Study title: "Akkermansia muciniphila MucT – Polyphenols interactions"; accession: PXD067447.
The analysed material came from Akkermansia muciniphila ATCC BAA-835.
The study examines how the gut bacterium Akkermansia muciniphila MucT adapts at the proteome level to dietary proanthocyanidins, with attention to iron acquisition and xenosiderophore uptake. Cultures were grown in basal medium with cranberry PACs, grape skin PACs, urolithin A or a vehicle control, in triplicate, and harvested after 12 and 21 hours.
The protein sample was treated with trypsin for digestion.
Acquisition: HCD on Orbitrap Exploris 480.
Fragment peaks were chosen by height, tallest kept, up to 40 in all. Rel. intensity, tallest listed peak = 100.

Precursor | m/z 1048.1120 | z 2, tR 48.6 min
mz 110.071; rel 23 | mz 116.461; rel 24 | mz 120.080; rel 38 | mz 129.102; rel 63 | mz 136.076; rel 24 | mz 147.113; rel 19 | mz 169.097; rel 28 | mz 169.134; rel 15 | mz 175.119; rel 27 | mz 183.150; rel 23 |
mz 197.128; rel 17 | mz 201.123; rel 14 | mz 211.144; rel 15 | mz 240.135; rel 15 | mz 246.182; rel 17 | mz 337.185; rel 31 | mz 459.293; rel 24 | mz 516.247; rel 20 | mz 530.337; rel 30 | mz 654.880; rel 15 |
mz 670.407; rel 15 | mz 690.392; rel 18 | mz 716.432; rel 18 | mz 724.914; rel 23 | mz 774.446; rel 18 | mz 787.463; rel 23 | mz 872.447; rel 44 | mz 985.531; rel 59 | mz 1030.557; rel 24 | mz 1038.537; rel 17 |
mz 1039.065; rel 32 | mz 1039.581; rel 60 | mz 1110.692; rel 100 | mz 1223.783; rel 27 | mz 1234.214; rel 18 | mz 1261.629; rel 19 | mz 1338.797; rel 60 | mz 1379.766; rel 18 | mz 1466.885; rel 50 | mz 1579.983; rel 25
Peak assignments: 129.102 y1-H2O, 147.113 y1, 183.150 int LP-CO, 201.123 int SL, 211.144 int LP, 246.182 y2, 459.293 y5, 516.247 b6, 530.337 y6, 654.880 b13^2+, 690.392 b14^2+, 716.432 y8, 724.914 b15-H2O^2+, 774.446 b16-H2O^2+, 787.463 y9, 872.447 b9, 985.531 b10, 1039.581 precursor-NH3^2+, 1110.692 y12, 1223.783 y13, 1338.797 y14, 1379.766 b14, 1466.885 y15, 1579.983 y16
ID: NGGSSLLKDLPLLASVAGGVVK
Probability: 99%
PTMs: none | Calculated monoisotopic mass: 2094.2049 Da | Mass error: +2.2 ppm | Intensity explained: 68% | Backbone bonds with an ion: 11 of 21 | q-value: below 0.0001 | From protein: tRNA-dihydrouridine synthase (Amuc_1587, B2ULM0) | Position in protein: 117-138 | Precursor neutral mass: 2094.209 Da | Order taken from the database: N1-L6, P11-L13, S15-V16, G18-V20